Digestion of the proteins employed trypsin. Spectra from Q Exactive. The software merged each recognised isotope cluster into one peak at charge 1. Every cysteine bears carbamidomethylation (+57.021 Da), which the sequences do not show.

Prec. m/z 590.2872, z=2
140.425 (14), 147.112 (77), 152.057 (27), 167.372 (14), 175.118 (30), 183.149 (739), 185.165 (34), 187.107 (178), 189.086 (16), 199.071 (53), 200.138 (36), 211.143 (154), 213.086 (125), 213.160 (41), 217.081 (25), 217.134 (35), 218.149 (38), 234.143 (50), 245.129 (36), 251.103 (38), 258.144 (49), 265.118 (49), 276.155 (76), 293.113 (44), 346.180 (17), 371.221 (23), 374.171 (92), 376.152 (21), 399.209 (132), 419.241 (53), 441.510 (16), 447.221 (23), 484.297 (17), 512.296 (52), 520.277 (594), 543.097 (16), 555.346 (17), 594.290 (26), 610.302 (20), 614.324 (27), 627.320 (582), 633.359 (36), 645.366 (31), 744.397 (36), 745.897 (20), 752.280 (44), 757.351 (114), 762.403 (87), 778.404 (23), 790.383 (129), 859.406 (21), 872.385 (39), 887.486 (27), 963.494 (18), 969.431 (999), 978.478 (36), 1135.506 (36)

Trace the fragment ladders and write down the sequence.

The precursor ion (m/z 590.2872, charge 2+) has a neutral mass of 1178.560 Da.

The y ladder begins at 19.018 (water plus a proton) and is read from the C-terminus:
y1 147.112: +128.094 = K
y2 218.149: +71.037 = A
y4 447.221: +229.072 = perhaps D + N (order unknown)
y5 594.290: +147.069 = F
y6 757.351: +163.061 = Y
y7 872.385: +115.034 = D
y8 969.431: +97.046 = P
Step from the final y ion to the whole peptide (MH+): 210.14 = perhaps L/I + P (order unknown)

What the steps support is [210.14 Da]PDYF[229.072 Da]AK; they leave the rest open.

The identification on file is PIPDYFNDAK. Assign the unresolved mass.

The gap of 210.14 is PI, calculated 210.137.
The gap of 229.072 is ND, calculated 229.070.
Its calculated mass is 1178.561 Da, and the precursor gives 1178.560.

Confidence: 99%
Ion assignments: 147.112 = y1, 183.149 = a2, 200.138 = y2-18, 211.143 = b2, 213.086 = internal PD, 218.149 = y2, 376.152 = internal PDY, 447.221 = y4, 594.290 = y5, 757.351 = y6, 872.385 = y7, 969.431 = y8